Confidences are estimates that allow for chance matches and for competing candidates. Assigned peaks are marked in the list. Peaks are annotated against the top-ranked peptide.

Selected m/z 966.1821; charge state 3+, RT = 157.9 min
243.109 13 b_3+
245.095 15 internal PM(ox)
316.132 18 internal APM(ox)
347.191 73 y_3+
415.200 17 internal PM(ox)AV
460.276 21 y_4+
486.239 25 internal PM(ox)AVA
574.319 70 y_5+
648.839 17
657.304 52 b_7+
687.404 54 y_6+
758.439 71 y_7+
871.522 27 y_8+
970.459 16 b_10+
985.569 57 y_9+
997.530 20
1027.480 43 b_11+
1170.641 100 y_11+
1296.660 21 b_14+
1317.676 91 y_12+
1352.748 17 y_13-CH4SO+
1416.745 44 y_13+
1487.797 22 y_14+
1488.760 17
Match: GNAPM(ox)AVAEIGLVGLAVM(ox)GQNLALNIAEK (99%)
Chemical formula: C125H214N34O40S2 | Monoisotopic mass: 2895.5198 Da | Intensity explained: 94% | Source protein: 6-phosphogluconate dehydrogenase, decarboxylating (CHLRE_12g526800v5, A8J5F7) | Observed mass: 2895.524 Da | Residues whose order the peaks leave open: G1-A3, P4-V7, A8-I10, L12-G14, G19-Q20, A27-K29

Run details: The sample material stems from Chlamydomonas reinhardtii. Conditions of this sample: material: soluble secretome of mating gametes; extract: SDS-PAGE gel slice, tryptic digest. Protease: trypsin. The instrument was Orbitrap Fusion.